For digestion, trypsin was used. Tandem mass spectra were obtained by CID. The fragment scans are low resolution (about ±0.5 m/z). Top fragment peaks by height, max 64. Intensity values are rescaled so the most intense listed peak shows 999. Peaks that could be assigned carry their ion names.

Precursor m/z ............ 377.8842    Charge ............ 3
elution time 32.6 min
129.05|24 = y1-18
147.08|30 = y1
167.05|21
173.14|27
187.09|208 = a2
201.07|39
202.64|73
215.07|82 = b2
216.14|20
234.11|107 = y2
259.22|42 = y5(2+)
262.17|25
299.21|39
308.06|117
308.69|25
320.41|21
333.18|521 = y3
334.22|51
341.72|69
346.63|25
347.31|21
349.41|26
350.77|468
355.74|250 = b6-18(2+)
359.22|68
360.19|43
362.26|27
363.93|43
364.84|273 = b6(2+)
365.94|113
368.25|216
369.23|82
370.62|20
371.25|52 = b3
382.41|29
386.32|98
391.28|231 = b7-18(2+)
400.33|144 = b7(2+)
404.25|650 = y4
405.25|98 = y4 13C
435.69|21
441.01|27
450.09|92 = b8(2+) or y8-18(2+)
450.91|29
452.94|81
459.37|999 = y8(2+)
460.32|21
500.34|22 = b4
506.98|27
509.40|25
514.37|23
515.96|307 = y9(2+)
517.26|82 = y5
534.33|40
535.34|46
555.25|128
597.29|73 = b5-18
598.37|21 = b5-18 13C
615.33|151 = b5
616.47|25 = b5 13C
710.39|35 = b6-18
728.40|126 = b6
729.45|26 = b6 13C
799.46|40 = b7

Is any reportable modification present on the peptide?
Negative.

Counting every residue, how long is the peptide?
Residues: 10.

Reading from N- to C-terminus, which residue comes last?
K (lysine).

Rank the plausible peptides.
TLREDLAVSK - very high, 99%

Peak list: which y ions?
y1, y2, y3, y4, y5, y8 and y9.

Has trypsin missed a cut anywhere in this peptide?
It contains 1, located after R3.

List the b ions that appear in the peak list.
b2, b3, b4, b5, b6 and b7.

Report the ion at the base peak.
m/z 459.37, ion y8(2+), the last 8 residues (REDLAVSK), charge 2+.